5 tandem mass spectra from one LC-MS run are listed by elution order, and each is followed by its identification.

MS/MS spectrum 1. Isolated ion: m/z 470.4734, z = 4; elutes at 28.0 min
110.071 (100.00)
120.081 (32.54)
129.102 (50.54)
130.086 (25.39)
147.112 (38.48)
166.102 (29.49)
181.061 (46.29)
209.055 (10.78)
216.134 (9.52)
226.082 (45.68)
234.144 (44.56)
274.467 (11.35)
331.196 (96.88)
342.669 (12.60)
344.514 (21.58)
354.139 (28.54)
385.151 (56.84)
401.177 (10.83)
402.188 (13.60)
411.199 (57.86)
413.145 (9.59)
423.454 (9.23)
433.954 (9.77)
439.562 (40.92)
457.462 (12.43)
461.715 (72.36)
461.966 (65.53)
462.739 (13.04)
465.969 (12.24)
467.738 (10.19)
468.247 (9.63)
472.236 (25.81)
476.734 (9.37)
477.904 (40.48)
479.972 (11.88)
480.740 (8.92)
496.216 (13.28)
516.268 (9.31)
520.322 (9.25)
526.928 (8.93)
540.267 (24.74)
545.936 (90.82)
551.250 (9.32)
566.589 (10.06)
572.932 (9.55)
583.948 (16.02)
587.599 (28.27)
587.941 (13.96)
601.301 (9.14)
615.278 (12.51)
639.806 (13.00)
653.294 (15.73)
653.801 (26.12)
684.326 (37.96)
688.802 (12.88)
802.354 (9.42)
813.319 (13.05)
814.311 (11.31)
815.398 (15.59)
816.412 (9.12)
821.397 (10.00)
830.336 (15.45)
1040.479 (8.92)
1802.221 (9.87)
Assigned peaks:
y1 +K 147.112
y2 +S 234.144
y3 +P 331.196
y3 2+ 166.102
y6 +SEH 684.326
y6 2+ 342.669
y7 +H 821.397
y7 2+ 411.199
y7 3+ 274.467
y8 2+ +L 467.738
y9 2+ +P 516.268
y9 3+ 344.514
y11 3+ +RE 439.562
y12 3+ +D 477.904
y13 3+ +F 526.928
y14 3+ +G 545.936
y15 3+ +N 583.948
y1-H2O 129.102
y1-NH3 130.086
y2-H2O 216.134
y7-H2O 2+ 402.188
b2-H2O 226.082
b7-H2O 830.336
b9-H2O 1040.479
parent-H2O 4+ 465.969
int HSE 354.139
int DRE 401.177
imm. H 110.071
imm. F 120.081
Best hit: ENGFDREPLHSEHPSK (99%)
Mods: none
Mass error: -0.6 ppm
Intensity explained: 59%
Taxon: Homo sapiens

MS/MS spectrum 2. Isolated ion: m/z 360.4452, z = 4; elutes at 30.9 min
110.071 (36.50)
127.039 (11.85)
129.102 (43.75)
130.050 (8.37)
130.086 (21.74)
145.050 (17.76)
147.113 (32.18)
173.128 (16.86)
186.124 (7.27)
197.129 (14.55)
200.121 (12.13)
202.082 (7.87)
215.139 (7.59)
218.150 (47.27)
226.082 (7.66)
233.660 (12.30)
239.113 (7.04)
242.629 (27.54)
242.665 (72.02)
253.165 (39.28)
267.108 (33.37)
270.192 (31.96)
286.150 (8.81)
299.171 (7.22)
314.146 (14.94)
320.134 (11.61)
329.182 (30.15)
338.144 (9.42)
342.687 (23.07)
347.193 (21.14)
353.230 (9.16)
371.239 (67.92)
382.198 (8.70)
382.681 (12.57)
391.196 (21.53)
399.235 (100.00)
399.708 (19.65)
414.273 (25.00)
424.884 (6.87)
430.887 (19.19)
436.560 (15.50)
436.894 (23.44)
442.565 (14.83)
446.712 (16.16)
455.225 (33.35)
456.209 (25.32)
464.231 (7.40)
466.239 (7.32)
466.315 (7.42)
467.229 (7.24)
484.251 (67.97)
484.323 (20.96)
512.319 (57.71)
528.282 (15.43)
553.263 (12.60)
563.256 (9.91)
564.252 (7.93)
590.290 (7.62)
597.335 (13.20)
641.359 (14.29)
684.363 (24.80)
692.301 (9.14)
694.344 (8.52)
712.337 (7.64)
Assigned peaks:
y1 +K 147.113
y2 +A 218.150
y3 +E 347.193
y4 +H 484.251
y4 2+ 242.629
y5 +L 597.335
y5 2+ 299.171
y6 +S 684.363
y6 2+ 342.687
y7 2+ +N 399.708
y8 2+ +E 464.231
y11 3+ +REL 442.565
b2 +IR 270.192
b3 +E 399.235
b3 2+ 200.121
b4 +L 512.319
b5 +E 641.359
y1-H2O 129.102
y1-NH3 130.086
y3-H2O 329.182
y4-H2O 466.239
y4-NH3 467.229
y7-NH3 2+ 391.196
y8-H2O 2+ 455.225
b2-NH3 253.165
a3 371.239
a4 484.323
int NS 202.082
int HE-CO 239.113
int HE 267.108
int RE 286.150
int HEA-H2O 320.134
int HEA 338.144
imm. H 110.071
Best hit: IRELENSLHEAK (99%)
Mods: none
Mass error: -4.1 ppm
Intensity explained: 68%
Taxon: Homo sapiens

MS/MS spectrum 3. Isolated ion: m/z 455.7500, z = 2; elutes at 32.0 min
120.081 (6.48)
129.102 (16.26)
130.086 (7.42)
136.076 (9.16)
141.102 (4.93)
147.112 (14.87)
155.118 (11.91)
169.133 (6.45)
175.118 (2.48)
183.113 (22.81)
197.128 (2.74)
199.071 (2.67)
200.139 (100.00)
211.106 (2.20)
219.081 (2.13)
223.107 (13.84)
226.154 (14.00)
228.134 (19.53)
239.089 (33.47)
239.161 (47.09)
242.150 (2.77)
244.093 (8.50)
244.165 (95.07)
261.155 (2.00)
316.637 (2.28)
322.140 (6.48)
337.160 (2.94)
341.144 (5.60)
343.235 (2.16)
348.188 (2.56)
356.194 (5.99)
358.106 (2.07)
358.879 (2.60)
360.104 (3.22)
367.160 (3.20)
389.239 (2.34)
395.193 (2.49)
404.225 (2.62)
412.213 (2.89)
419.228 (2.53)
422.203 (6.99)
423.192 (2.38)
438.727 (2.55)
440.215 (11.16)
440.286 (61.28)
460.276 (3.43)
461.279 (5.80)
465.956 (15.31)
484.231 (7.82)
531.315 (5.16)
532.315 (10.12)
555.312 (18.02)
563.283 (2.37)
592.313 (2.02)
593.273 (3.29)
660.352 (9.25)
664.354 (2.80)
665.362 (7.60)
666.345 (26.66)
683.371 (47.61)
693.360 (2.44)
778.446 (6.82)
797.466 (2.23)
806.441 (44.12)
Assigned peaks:
y1 +K 147.112
y2 +P 244.165
y3 +V 343.235
y4 +P 440.286
y5 +D 555.312
y6 +Q 683.371
b2 +NL 228.134
b3 +Q 356.194
y1-H2O 129.102
y1-NH3 130.086
y2-H2O 226.154
y6-H2O 665.362
y6-NH3 666.345
y7-H2O 778.446
b2-NH3 211.106
a2 200.139
int PV-CO 169.133
int PV 197.128
int LQ 242.150
int QD 244.093
int QDP 341.144
int QDPV 440.215
Best hit: NLQDPVPK (99%)
Mods: none
Mass error: -7.2 ppm
Intensity explained: 60%
Taxon: Homo sapiens

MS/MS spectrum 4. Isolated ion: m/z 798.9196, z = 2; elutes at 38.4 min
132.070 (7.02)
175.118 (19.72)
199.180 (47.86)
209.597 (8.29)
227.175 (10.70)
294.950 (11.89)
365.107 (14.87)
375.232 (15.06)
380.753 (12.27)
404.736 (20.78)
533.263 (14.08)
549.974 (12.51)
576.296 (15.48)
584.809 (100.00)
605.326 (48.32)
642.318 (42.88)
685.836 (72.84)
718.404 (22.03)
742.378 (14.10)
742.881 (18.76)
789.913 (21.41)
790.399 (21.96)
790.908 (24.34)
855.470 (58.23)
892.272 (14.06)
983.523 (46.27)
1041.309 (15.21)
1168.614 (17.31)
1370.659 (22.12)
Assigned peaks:
y1 +R 175.118
y3 +SL 375.232
y5 +TE 605.326
y6 +L 718.404
y7 +H 855.470
y8 +Q 983.523
y10 +GQ 1168.614
y10 2+ 584.809
y11 2+ +D 642.318
y12 +S 1370.659
y12 2+ 685.836
b2 +LL 227.175
b7 742.378
y10-NH3 2+ 576.296
a2 199.180
parent-H2O 2+ 789.913
parent-NH3 2+ 790.399
parent-NH3 2+ iso1 790.908
Best hit: LLSDGQQHLTESLR (99%)
Mods: none
Mass error: -1.3 ppm
Intensity explained: 81%
Taxon: Homo sapiens

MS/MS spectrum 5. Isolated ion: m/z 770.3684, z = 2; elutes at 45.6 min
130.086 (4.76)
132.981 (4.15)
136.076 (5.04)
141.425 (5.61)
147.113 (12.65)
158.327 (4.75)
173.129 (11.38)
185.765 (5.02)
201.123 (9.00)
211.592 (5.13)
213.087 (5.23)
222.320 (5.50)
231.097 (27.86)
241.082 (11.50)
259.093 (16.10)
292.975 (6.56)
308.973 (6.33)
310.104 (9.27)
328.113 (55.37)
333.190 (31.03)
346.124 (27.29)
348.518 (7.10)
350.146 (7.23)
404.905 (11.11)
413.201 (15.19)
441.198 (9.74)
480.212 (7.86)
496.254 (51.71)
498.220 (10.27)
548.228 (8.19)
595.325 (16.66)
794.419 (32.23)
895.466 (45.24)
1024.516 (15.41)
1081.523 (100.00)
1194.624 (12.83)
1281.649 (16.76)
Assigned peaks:
y1 +K 147.113
y2 +W 333.190
y3 +Y 496.254
y4 +V 595.325
y6 +AQ 794.419
y7 +T 895.466
y8 +E 1024.516
y9 +G 1081.523
y10 +L 1194.624
y11 +S 1281.649
b2 +EE 259.093
b3 +S 346.124
y1-NH3 130.086
b2-H2O 241.082
b3-H2O 328.113
b4-H2O 441.198
b5-H2O 498.220
a2 231.097
int SL-CO 173.129
int SL 201.123
imm. Y 136.076
Best hit: EESLGETAQVYWK (99%)
Mods: none
Mass error: -2.0 ppm
Intensity explained: 82%
Taxon: Homo sapiens

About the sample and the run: The analysed material came from Homo sapiens. Proteins were proteolysed with trypsin. Fragmentation method: HCD.